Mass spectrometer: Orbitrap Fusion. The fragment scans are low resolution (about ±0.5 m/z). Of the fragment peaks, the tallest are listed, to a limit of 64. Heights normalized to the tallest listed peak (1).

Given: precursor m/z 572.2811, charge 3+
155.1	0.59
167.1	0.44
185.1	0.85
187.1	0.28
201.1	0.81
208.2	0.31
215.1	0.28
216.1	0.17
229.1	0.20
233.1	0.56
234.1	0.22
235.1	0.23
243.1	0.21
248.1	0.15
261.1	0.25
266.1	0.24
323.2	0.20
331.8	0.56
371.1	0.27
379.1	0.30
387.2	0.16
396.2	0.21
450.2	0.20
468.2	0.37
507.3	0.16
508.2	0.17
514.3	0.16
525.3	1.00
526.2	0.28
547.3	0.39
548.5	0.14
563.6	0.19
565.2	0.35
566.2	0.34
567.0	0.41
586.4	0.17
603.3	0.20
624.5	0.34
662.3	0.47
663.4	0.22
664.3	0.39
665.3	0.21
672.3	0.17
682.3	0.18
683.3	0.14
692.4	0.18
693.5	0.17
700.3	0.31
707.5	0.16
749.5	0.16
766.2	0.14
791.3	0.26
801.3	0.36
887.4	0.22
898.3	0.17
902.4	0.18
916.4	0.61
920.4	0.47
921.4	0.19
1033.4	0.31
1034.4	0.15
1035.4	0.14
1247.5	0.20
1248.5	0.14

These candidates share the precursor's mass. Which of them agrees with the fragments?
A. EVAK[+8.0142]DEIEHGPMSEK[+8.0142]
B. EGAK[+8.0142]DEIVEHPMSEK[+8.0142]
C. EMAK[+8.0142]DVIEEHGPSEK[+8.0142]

C (EMAK[+8.0142]DVIEEHGPSEK[+8.0142]).

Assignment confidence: 0.99
Assigned peaks: 155.1 (y1); 233.1 (a2); 235.1 (b4^2 or y4^2); 243.1 (b2-18); 261.1 (b2); 266.1 (y2-18); 331.8 (y6^2); 371.1 (y3); 387.2 (y7-18^2); 396.2 (y7^2); 450.2 (b4-18 or y4-18); 468.2 (y4 or b4); 507.3 (y5-18); 508.2 (y5-17 or y9-18^2); 525.3 (y5); 526.2 (y5 iso1); 565.2 (b5-18); 567.0 (y10^2); 624.5 (y11^2 or b11^2); 662.3 (y6); 663.4 (y6 iso1); 682.3 (b6); 692.4 (y12^2); 707.5 (b13-18^2); 791.3 (y7); 902.4 (y8-18); 920.4 (y8); 921.4 (y8 iso1); 1033.4 (y9); 1034.4 (y9 iso1); 1247.5 (b11 or y11)